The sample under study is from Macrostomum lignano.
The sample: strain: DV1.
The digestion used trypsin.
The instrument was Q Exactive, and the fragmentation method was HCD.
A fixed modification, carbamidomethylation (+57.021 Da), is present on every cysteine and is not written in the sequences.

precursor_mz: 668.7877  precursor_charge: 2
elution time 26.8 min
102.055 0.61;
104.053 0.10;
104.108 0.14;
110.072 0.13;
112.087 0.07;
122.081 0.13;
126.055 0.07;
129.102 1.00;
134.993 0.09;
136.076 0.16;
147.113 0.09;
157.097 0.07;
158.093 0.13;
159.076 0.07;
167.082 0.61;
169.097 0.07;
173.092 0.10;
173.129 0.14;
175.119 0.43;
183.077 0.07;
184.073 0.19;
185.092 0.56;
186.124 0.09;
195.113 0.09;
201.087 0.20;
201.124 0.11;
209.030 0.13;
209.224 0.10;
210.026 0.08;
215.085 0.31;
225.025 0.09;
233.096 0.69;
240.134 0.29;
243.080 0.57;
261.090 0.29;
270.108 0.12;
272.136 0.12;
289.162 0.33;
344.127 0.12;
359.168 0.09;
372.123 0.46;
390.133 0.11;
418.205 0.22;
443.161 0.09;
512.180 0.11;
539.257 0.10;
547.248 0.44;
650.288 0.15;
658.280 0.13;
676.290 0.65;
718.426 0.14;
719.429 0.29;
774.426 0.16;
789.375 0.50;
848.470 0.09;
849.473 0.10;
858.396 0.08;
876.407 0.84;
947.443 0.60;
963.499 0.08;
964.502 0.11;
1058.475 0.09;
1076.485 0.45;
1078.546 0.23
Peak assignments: y1 at 175.119; y2 at 289.162; y3 at 418.205; y4 at 547.248; y5 at 676.290; y6 at 789.375; y7 at 876.407; y8 at 947.443; y9 at 1076.485; b2 at 261.090; b3 at 390.133; y1-NH3 at 158.093; y2-NH3 at 272.136; y5-H2O at 658.280; y7-H2O at 858.396; y9-H2O at 1058.475; b2-H2O at 243.080; b3-H2O at 372.123; b4-H2O at 443.161; a1 at 102.055; a2 at 233.096; internal-AS at 159.076; internal-EA-CO at 173.092; internal-SL-CO at 173.129; internal-EA-H2O at 183.077; internal-EA at 201.087; internal-SL at 201.124; M immonium at 104.053; R-NH3 immonium at 112.087
Sequence: EMEASLEEENR
Est. probability: 99%
Other contenders: nothing close
Formula: C52H85N15O24S | Monoisotopic mass: 1335.5613 Da | Precursor error: -0.3 ppm | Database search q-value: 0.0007 | Residues the ladder does not order: E1-M2